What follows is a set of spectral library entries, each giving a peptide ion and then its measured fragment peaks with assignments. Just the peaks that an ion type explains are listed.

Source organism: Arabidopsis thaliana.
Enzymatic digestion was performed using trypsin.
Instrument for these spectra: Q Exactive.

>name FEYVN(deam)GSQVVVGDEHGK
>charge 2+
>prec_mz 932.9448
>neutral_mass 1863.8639
moz:120.082 | ab:18.3 | ann:F immonium
moz:136.076 | ab:25.6 | ann:Y immonium
moz:204.135 | ab:7.7 | ann:y2
moz:235.145 | ab:22.0 | ann:int. YV-CO
moz:249.124 | ab:28.6 | ann:a2
moz:263.139 | ab:4.6 | ann:int. YV
moz:277.120 | ab:100.0 | ann:b2
moz:293.115 | ab:4.8 | ann:int. EY
moz:341.195 | ab:17.0 | ann:y3
moz:378.169 | ab:4.6 | ann:int. YVN(deam)
moz:440.184 | ab:54.4 | ann:b3
moz:470.242 | ab:14.2 | ann:y4
moz:511.257 | ab:7.6 | ann:a4
moz:539.251 | ab:4.9 | ann:b4
moz:585.264 | ab:6.0 | ann:y5
moz:642.287 | ab:51.4 | ann:y6
moz:663.821 | ab:7.8 | ann:y13 2+
moz:713.355 | ab:7.9 | ann:y14 2+
moz:741.356 | ab:41.2 | ann:y7
moz:794.887 | ab:4.2 | ann:y15 2+
moz:840.425 | ab:39.8 | ann:y8
moz:939.494 | ab:19.3 | ann:y9
moz:1050.521 | ab:5.0 | ann:y10-NH3
moz:1067.551 | ab:5.9 | ann:y10
moz:1154.586 | ab:13.6 | ann:y11
moz:1211.604 | ab:20.6 | ann:y12
moz:1308.622 | ab:11.0 | ann:y13-H2O
moz:1309.617 | ab:11.1 | ann:y13-NH3
moz:1326.636 | ab:78.8 | ann:y13
moz:1425.704 | ab:14.4 | ann:y14
moz:1588.774 | ab:4.9 | ann:y15
//
Match confidence: almost certain, 99%